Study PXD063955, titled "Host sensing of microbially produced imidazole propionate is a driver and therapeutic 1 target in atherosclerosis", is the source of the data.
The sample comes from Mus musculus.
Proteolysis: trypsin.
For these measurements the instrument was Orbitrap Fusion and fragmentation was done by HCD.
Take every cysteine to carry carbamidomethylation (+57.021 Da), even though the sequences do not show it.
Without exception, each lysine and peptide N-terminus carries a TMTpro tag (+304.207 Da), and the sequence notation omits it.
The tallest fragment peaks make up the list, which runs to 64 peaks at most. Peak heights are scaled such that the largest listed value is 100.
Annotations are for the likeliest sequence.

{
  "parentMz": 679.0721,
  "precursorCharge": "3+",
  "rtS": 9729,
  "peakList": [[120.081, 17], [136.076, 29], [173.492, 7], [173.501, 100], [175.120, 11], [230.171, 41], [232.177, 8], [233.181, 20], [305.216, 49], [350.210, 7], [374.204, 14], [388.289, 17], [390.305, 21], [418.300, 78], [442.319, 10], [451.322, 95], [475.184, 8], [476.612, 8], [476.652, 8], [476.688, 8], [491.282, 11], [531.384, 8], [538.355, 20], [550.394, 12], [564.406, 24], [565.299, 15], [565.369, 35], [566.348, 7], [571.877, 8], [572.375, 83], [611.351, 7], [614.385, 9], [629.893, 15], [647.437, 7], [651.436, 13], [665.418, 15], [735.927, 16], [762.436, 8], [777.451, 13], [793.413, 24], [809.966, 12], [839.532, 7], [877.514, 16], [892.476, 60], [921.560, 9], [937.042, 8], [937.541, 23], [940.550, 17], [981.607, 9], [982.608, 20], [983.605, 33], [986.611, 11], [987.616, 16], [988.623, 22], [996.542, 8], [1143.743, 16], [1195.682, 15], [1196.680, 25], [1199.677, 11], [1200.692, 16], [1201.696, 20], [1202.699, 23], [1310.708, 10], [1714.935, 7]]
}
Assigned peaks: 451.322 y1 | 442.319 y2++ | 1143.743 y4 | 572.375 y4++ | 629.893 y5++ | 735.927 y7++ | 418.300 b1 | 565.369 b2 | 777.451 b4 | 892.476 b5 | 390.305 a1 | 475.184 internal FPDD | 120.081 immonium F | 136.076 immonium Y | 305.216 cleaved tag
Best match: LFPDDPYKK
Chance of being right: 0.99
PTMs: only the fixed ones
Monoisotopic mass: 2034.1971 Da
Mass error: -1.3 ppm
Explained intensity: 41%
Protein: Glutathione S-transferase omega-1 (Gsto1, O09131)
Protein positions: 102-110